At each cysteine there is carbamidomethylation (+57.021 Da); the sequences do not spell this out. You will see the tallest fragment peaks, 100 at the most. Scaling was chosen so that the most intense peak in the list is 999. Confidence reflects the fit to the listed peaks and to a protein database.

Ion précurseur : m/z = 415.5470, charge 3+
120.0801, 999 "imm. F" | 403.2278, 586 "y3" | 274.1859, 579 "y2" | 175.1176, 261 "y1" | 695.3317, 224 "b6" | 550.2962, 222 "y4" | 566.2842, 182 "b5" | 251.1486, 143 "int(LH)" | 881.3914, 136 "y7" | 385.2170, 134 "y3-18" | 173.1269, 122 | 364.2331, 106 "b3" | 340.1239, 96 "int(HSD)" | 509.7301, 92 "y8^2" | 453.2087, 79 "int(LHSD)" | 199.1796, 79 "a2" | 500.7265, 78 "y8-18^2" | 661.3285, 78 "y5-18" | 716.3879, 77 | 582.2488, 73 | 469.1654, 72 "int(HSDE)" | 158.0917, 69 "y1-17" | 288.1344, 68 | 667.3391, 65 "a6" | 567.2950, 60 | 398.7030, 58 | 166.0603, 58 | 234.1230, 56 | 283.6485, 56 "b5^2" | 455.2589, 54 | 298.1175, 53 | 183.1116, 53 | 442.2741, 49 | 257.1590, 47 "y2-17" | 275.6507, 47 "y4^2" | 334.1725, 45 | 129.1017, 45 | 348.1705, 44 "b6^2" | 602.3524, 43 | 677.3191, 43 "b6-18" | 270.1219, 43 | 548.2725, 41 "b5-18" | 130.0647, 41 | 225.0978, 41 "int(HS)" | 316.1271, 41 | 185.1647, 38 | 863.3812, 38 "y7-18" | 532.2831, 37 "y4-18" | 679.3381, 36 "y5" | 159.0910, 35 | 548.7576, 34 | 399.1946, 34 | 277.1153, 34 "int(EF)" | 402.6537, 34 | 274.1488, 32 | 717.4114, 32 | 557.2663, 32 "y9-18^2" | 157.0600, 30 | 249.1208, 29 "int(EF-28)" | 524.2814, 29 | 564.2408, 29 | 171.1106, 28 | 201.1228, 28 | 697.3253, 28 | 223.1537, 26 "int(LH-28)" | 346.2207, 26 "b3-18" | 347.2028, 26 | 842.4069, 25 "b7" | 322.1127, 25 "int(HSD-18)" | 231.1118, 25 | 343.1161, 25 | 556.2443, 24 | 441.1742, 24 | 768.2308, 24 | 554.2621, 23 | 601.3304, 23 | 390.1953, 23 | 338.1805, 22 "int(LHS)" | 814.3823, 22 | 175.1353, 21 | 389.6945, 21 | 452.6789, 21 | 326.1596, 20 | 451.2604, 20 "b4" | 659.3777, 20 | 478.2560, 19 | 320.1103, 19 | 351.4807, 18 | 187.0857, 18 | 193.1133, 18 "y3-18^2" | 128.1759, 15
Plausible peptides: {"LLHSDEFEVR": 0.99}
Modifications: none
Calculated mass: 1243.6197 Da
Mass error: -0.4 ppm
Share of listed intensity explained: 73%
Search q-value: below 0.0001
From protein: Transforming acid coiled-coil-containing protein 1 (tac-1, G5ECG0)
Measured neutral mass: 1243.619 Da
Order not fixed by the main ion series: none

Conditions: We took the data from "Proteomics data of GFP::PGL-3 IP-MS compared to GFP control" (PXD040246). The sample originates from Caenorhabditis elegans. Immunoprecipitation-mass spectrometry was used to identify protein components of PGL granules in heat-stressed Caenorhabditis elegans embryos. GFP::PGL-3 was pulled down with GFP-Trap beads from extracts of embryos grown at 26 °C and compared with a GFP-only control pull-down. Conditions of this sample: material: embryos; treatment: heat stress (26 °C); extract: GFP-Trap immunoprecipitation. Enzyme: trypsin. For these measurements the instrument was Orbitrap Exploris 480 and fragmentation was done by HCD.